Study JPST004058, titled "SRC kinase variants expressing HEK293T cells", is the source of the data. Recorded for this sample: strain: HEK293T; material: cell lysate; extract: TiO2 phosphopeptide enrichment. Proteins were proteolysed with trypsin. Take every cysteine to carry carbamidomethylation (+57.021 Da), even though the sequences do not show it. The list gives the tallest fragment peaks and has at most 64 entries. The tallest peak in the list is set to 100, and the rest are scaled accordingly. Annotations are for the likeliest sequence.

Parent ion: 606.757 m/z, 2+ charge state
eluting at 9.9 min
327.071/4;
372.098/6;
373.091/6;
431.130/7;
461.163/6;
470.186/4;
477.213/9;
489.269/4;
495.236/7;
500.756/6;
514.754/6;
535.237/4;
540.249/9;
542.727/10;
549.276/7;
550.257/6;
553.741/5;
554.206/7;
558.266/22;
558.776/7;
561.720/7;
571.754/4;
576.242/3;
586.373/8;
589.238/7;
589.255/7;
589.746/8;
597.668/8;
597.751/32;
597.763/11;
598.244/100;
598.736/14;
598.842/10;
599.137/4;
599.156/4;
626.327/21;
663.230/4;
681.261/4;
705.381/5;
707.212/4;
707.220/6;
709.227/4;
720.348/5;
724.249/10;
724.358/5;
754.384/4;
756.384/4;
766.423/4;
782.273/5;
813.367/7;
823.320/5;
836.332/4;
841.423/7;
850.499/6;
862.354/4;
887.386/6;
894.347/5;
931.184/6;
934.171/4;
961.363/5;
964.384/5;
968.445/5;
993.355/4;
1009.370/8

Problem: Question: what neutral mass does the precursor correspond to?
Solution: In daltons, 1211.499, from (m/z − 1.00728) × 2.

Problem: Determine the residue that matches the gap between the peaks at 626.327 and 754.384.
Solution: Measured gap 128.057 versus residue mass 128.059: a match to glutamine (Q).

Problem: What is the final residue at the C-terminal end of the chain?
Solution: Residue: lysine (K).

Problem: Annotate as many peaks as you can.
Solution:
ion	m/z
b_2	372.098
a_3	431.130
y_5	489.269
y_9²⁺	542.727
prec-H2O²⁺	597.751
prec-NH3²⁺	598.244
y_6	626.327
b_5-NH3	707.220
b_5	724.249
y_7	754.384
y_8	841.423
b_7	894.347
b_8	1009.370

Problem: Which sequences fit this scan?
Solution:
* QY[+79.9663]SQHGLDGK - very high, 99%